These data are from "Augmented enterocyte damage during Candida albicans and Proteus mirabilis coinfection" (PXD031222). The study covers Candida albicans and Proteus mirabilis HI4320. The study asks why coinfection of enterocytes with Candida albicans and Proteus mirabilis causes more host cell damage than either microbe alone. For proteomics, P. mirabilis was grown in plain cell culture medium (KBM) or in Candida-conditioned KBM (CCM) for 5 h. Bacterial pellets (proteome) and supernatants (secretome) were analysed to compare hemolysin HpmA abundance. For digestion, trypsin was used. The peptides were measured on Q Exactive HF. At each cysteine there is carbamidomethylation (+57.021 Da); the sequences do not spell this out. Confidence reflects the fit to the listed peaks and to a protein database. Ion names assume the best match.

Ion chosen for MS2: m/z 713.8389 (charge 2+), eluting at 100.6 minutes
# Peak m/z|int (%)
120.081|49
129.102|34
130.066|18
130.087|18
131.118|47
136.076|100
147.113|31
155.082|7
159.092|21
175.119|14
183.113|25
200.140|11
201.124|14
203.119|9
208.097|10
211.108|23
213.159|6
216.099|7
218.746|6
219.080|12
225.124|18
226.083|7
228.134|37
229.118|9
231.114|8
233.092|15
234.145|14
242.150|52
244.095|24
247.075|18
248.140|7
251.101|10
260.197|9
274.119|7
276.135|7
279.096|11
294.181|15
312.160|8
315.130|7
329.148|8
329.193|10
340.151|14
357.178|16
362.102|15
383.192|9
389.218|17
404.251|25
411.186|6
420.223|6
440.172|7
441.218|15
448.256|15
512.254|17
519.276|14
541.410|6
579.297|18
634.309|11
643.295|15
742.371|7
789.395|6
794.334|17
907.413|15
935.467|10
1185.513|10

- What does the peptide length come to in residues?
  Residue count: 12.

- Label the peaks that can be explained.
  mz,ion
147.113,y1 +K
260.197,y2 +I
404.251,y4 +GS
519.276,y5 +D
634.309,y6 +D
794.334,y7 +C
907.413,y8 +L
242.150,b2 +LQ
389.218,b3 +F
129.102,y1-18
130.087,y1-17
225.124,b2-17
120.081,immonium F

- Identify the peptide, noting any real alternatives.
    LQFMLCDDGSIK (confidence 99%)
Apparently also in the isolation window: LNEAEQVMAM(ox)FK [z=2] - b2 228.134, y2 294.181, b3 357.178, y3 441.218, y4 512.254, y5 643.295